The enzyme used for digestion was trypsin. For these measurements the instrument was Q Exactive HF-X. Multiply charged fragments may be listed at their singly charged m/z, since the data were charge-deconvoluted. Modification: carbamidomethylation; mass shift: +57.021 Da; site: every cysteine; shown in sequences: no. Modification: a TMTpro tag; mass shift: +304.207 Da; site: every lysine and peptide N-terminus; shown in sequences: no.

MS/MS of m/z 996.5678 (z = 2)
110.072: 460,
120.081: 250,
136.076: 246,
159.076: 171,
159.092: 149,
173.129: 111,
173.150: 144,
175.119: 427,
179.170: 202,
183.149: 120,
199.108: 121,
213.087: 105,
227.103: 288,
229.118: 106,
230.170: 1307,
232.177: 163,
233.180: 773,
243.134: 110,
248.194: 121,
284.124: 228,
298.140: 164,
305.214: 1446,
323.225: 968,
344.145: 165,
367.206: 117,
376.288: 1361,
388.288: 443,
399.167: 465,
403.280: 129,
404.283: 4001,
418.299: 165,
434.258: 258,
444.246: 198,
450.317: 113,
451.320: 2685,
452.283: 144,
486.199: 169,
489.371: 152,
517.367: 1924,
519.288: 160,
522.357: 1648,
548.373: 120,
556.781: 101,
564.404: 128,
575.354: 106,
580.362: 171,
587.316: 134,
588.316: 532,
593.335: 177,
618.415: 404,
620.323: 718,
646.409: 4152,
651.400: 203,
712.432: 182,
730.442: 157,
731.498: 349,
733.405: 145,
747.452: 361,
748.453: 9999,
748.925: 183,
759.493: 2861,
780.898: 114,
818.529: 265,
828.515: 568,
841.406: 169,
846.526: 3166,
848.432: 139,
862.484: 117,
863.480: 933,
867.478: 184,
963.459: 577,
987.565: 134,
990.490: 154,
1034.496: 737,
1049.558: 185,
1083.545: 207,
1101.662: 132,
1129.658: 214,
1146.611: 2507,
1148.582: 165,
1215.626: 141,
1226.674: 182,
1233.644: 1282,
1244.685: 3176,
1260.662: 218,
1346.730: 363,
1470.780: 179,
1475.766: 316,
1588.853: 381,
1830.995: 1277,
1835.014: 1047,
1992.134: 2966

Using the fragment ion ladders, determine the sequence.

Precursor: m/z 996.5678; charge: 2+; neutral mass: 1991.121 Da.

y ions in order from the C-terminus, measured from water plus a proton (19.018):
y1 451.320: +432.302 = K(+304.21)
y2 522.357: +71.037 = A
y3 651.400: +129.043 = E
y4 748.453: +97.053 = P
y5 863.480: +115.027 = D
y6 1049.558: +186.078 = W
y7 1146.611: +97.053 = P
y8 1233.644: +87.033 = S
y9 1346.730: +113.086 = L/I
y10 1475.766: +129.036 = E
y11 1588.853: +113.087 = L/I
Step from the last y ion to MH+: 403.28 = V with the terminal +304.21

b series, N-terminal end first, starting from the mass of a proton (1.007):
b1 404.283: +403.276 = V with the terminal +304.21
b2 517.367: +113.084 = L/I
b3 646.409: +129.042 = E
b4 759.493: +113.084 = L/I
b5 846.526: +87.033 = S
b7 1129.658: +283.132 = possibly P + W
b8 1244.685: +115.027 = D
b10 1470.780: +226.095 = possibly E + P
MH+ less water exceeds the last b ion by 503.34, corresponding to possibly A + K(+304.21)

The matched peptide reads VIEISPWDPEAK and has a calculated mass of 1991.122 Da. The ladders do not distinguish L from I.

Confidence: 99%
Explained peaks: 748.453 is y4, 646.409 is b3, 404.283 is b1, 1244.685 is b8, 846.526 is b5, 1992.134 is prec, 759.493 is b4, 451.320 is y1, 1146.611 is y7, 517.367 is b2, 522.357 is y2, 305.214 is intact tag, 376.288 is a1, 1233.644 is y8, 863.480 is y5, 828.515 is b5-18, 399.167 is int PWD, 618.415 is a3, 1588.853 is y11, 1346.730 is y9, 731.498 is a4, 1475.766 is y10, 227.103 is int PE, 818.529 is a5, 1129.658 is b7, 651.400 is y3, 1049.558 is y6, 1226.674 is b8-18, 1470.780 is b10, 486.199 is int SPWD, 298.140 is int PEA, 730.442 is y4-18, 489.371 is a2, 159.092 is imm. W, 1215.626 is y8-18, 987.565 is prec-18^2, 1101.662 is a7, 199.108 is int PE-28, 243.134 is int IE, 213.087 is int DP